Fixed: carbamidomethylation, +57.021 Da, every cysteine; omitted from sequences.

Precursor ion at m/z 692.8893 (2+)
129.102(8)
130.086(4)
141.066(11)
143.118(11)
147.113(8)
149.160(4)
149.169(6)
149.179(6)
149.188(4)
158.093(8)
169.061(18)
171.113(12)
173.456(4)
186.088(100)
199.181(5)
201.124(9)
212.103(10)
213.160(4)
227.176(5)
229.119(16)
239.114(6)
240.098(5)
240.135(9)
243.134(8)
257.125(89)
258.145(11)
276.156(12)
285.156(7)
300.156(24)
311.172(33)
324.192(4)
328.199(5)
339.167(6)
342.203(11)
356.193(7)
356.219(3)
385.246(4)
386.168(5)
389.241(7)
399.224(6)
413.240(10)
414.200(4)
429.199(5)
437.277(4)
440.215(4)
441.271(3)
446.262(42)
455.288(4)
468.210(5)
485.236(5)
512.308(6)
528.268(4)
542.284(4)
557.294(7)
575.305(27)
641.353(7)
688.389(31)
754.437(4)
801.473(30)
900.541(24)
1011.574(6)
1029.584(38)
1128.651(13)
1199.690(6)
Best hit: ANAVEVLLEGLEK [secure]
Mods: none | Molecular formula: C61H105N15O21 | Calculated mass: 1383.7609 Da | Precursor mass error: +2.2 ppm | Matched intensity: 84% | Precursor neutral mass: 1383.764 Da
Assigned peaks:
- b2, 186.09
- b3, 257.13
- y4, 446.26
- y9, 1029.58
- y6, 688.39
- y7, 801.47
- y5, 575.31
- int AVE, 300.16
- y8, 900.54
- b2-NH3, 169.06
- int VE, 229.12
- y10, 1128.65
- y2, 276.16
- int AV, 171.11
- int AV-CO, 143.12
- int EVL, 342.20
- y2-H2O, 258.15
- int LLEG, 413.24
- int VE-CO, 201.12
- y1, 147.11
- a2, 158.09
- int LE, 243.13
- y1-H2O, 129.10
- y3, 389.24
- b4, 356.19
- int NAV, 285.16
- y5-H2O, 557.29
- b4-NH3, 339.17
- int AVEV, 399.22
- y9-H2O, 1011.57
- y11, 1199.69
- b3-H2O, 239.11
- b3-NH3, 240.10
- int LL, 227.18
- b5, 485.24
- a4, 328.20
- int EGLE, 429.20
- int LL-CO, 199.18
- b5-NH3, 468.21
- int EVL-H2O, 324.19
- int EVLL, 455.29
- y1-NH3, 130.09
- int VL, 213.16
- int NAVE, 414.20
- int VEVL, 441.27
- int LLE, 356.22

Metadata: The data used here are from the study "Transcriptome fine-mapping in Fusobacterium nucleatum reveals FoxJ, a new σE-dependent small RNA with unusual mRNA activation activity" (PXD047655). Sampled organism(s): Fusobacterium nucleatum subsp. nucleatum ATCC 23726. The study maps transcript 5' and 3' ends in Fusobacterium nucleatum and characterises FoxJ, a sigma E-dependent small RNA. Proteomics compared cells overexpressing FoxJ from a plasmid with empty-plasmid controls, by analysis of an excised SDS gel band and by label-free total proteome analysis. Sample conditions: strain: ATCC 23726; material: cells; genome: NZ_CP028109.1. Digestion: trypsin. Precursors were fragmented using HCD; instrument: Orbitrap Fusion.